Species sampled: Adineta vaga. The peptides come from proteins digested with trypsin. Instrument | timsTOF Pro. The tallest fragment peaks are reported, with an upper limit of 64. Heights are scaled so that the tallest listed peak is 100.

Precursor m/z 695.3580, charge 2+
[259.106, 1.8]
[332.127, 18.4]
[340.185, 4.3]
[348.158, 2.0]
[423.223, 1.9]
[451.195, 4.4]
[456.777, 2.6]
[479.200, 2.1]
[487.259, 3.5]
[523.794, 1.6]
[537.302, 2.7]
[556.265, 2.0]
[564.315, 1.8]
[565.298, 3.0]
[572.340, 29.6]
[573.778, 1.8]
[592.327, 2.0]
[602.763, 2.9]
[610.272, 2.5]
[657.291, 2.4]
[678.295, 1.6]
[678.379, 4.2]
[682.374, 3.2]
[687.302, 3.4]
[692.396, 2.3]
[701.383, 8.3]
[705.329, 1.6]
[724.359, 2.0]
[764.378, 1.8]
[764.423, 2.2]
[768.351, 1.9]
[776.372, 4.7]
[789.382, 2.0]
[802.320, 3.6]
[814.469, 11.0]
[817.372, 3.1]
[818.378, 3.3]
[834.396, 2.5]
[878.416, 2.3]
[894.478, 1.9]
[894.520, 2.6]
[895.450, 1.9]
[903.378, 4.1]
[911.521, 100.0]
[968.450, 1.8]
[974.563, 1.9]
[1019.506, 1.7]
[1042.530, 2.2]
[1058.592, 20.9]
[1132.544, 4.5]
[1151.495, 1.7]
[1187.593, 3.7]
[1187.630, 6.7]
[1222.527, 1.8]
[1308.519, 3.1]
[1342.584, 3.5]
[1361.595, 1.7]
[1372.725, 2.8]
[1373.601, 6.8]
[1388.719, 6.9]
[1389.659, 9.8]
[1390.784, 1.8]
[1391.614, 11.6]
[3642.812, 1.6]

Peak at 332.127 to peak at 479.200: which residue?
For a gap of 147.073, the match is phenylalanine (F), with residue mass 147.068.

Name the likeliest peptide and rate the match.
MAEFPLEPQLSK
Confidence: 0.99

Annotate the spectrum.
332.13 = b3; 340.19 = internal PLE; 348.16 = internal AEF; 479.20 = b4; 487.26 = internal EFPL; 565.30 = internal PLEPQ; 572.34 = y5; 678.38 = internal PLEPQL; 701.38 = y6; 814.47 = y7; 818.38 = b7; 911.52 = y8; 1058.59 = y9; 1187.63 = y10